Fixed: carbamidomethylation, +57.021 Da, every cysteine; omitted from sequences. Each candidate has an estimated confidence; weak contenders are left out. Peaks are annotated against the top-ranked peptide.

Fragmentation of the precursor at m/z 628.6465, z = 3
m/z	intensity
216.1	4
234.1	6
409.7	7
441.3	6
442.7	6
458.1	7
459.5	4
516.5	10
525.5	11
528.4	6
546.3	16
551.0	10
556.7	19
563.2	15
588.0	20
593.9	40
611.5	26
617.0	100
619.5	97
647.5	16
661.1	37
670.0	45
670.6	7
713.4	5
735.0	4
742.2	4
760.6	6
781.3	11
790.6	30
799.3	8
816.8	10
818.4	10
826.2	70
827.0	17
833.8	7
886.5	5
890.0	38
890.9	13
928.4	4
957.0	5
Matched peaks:
216.1	y2-H2O
234.1	y2
458.1	b9(2+)
516.5	b5
528.4	y6-H2O
546.3	y6
563.2	b11(2+)
593.9	b18(3+)
619.5	b12(2+)
647.5	y7
661.1	b13-H2O(2+)
670.0	b13(2+)
760.6	y8
790.6	b16(2+)
826.2	b17(2+)
890.0	b18(2+)
Likeliest peptide: SGHHPGE(me)TPPLITPGSAQS (confidence 0.35)

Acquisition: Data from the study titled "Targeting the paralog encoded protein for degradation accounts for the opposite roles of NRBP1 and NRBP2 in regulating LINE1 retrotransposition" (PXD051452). This sample is of Homo sapiens origin. Experimental condition: strain: MCF-7; material: cells; extract: immunoprecipitate, in-gel trypsin digest. Protease: trypsin. Fragment m/z values are accurate only to about 0.5.